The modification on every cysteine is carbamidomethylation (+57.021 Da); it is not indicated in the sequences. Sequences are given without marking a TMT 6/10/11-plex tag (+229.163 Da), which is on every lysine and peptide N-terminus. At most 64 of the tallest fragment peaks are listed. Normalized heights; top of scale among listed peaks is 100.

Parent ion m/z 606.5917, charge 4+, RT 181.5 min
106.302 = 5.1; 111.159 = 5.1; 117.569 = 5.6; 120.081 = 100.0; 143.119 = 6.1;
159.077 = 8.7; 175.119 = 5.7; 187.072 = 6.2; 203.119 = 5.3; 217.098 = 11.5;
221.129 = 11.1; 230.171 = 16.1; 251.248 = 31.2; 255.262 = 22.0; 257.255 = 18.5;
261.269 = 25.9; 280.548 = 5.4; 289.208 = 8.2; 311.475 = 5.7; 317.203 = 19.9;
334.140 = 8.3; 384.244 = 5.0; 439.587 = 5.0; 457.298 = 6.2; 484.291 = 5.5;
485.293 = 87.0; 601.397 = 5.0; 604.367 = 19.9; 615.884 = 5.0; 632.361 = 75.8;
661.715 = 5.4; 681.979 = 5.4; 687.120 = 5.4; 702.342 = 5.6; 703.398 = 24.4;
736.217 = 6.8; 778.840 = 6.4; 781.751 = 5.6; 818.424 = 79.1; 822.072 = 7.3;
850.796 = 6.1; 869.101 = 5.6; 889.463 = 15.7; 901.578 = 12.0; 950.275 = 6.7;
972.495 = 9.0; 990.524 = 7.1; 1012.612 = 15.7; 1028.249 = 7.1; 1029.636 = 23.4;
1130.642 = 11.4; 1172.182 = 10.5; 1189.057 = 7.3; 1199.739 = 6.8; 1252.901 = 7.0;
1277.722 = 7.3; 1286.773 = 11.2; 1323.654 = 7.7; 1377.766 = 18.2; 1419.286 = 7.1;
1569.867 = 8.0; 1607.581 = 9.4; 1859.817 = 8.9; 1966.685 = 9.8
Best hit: SPAFADATFSAVQAALNKR - 99%
Elemental formula: C103[13C]8H177N27[15N]2O31 | Monoisotopic mass: 2422.3374 Da | Mass error: +0.1 ppm | Bonds covered: 11 of 18 | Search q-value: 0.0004 | Protein: Rootletin (MGAL_10B030738, A0A8B6DTX0) | Residues whose order the peaks leave open: P2-A3, T8-F9, A11-V12, A14-K18
Marked peaks:
mz,ion
120.081,immonium F
159.077,int SA
175.119,y1
187.072,int AD
230.171,cleaved tag
289.208,a1
317.203,b1
334.140,int FAD
457.298,a3
485.293,b3
604.367,a4
632.361,b4
703.398,b5
818.424,b6
889.463,b7
901.578,y6
972.495,b8-H2O
1012.612,y7-NH3
1029.636,y7
1199.739,y9
1286.773,y10

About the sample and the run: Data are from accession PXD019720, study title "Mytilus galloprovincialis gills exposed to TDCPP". Organism(s): Mytilus galloprovincialis. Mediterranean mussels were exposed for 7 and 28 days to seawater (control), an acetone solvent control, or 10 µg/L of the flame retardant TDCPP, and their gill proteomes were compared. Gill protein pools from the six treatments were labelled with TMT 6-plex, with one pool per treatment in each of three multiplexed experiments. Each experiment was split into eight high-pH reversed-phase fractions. Sample conditions: run type: fraction series; material: gills; mixed conditions: control, solvent control (acetone) and TDCPP 10 µg/L at 7 and 28 days; extract: high pH reversed-phase peptide fraction; fraction: fraction 8. Protein digestion was performed with trypsin. Recorded on LTQ Orbitrap Elite.